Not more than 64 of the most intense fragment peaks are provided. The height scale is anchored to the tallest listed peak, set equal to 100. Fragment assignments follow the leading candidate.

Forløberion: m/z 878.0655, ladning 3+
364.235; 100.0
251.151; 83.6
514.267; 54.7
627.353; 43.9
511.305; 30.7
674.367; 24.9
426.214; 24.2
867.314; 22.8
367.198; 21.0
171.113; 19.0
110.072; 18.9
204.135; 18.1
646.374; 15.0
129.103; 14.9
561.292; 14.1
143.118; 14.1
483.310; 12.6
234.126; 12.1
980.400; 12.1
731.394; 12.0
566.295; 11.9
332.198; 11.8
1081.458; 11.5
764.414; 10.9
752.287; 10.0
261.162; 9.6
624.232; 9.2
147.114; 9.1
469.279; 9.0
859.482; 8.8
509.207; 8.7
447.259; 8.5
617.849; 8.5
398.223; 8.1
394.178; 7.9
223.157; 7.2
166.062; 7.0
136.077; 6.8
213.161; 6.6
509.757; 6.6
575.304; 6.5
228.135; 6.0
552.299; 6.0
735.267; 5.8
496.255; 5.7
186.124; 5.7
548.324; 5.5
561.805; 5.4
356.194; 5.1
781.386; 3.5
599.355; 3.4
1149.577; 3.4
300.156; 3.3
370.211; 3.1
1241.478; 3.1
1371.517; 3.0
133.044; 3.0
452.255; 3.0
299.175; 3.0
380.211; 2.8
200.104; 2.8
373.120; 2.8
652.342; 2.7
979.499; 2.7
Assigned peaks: 147.114 y1; 394.178 y3; 509.207 y4; 624.232 y5; 752.287 y6; 867.314 y7; 980.400 y8; 1081.458 y9; 1241.478 y10; 171.113 b2; 300.156 b3; 652.342 b6; 781.386 b7; 1149.577 b11; 575.304 b11 2+; 129.103 y1-H2O; 735.267 y6-NH3; 509.757 b10-H2O 2+; 566.295 b11-H2O 2+; 143.118 a2; 110.072 imm(H); 133.044 imm(C(cam))
Match: VAESHKEGPTLIEC[Carbamidomethyl]TIDQDDC[Carbamidomethyl]SK
Probability: 0.99
Modifications: carbamidomethylation on C14 and carbamidomethylation on C21; Theoretical neutral mass: 2631.1792 Da; Error: -1.7 ppm; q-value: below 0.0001; Protein match: Pyruvate decarboxylase (cfp, P33287); Position in protein: 524-546; Protein's organism: Neurospora crassa; Observed mass: 2631.175 Da; Residues the ladder does not order: V1-A2, S4-K6, G8-L11, I12-E13, C21-S22

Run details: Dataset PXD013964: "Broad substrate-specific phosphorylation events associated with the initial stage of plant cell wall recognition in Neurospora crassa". Source organism: Neurospora crassa. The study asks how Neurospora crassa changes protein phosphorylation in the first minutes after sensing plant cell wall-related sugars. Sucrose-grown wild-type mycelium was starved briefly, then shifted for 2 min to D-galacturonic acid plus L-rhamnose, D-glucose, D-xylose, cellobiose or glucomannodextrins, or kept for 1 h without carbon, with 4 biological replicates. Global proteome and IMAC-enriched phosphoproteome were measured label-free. Recorded for this sample: strain: FGSC 2489; genotype: wild type; medium: Vogel's salts, pre-grown on 2% sucrose; treatment: cellobiose; dose: 0.5%; time: 2 minute. Digestion enzyme: trypsin. Measured on Q Exactive.